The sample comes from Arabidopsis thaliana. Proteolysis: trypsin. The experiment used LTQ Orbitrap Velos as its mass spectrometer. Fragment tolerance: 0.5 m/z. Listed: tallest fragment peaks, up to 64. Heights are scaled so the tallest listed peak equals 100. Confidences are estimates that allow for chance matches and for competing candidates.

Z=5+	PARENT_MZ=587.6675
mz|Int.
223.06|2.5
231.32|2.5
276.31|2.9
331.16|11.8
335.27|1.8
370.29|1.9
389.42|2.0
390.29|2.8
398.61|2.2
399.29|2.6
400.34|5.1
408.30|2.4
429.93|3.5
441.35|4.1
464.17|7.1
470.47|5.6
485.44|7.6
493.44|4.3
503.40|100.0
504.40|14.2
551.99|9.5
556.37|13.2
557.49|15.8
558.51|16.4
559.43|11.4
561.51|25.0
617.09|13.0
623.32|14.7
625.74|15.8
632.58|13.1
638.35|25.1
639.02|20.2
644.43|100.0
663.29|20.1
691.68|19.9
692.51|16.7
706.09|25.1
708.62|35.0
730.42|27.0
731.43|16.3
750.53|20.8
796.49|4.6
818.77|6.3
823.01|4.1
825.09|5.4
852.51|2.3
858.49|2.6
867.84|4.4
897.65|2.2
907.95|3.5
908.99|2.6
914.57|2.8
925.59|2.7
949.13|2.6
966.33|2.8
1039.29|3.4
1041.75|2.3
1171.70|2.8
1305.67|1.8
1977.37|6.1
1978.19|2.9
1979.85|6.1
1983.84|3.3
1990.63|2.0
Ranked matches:
1) N[Deamidated]GNM[Oxidation]NHKPQYPHSYEDFKGDVQPSK, 70%
2) NGN[Deamidated]M[Oxidation]NHKPQYPHSYEDFKGDVQPSK, 10%
3) NGNM[Oxidation]N[Deamidated]HKPQYPHSYEDFKGDVQPSK, 10%
Precursor neutral mass: 2933.301 Da
Assignments (top candidate): 331.16 is y3 +PSK, 558.51 is y5 +VQ, 730.42 is y7 +GD, 858.49 is y8 +K, 429.93 is y8^2, 503.40 is y9^2 +F, 625.74 is y11^2 +ED, 750.53 is y13^2 +SY, 867.84 is y15^2 +PH, 949.13 is y16^2 +Y, 907.95 is b15^2, 1039.29 is b17^2 +DF, 441.35 is y4-18, 638.35 is b16-18^3 or b16-17^3, 731.43 is y7 isotope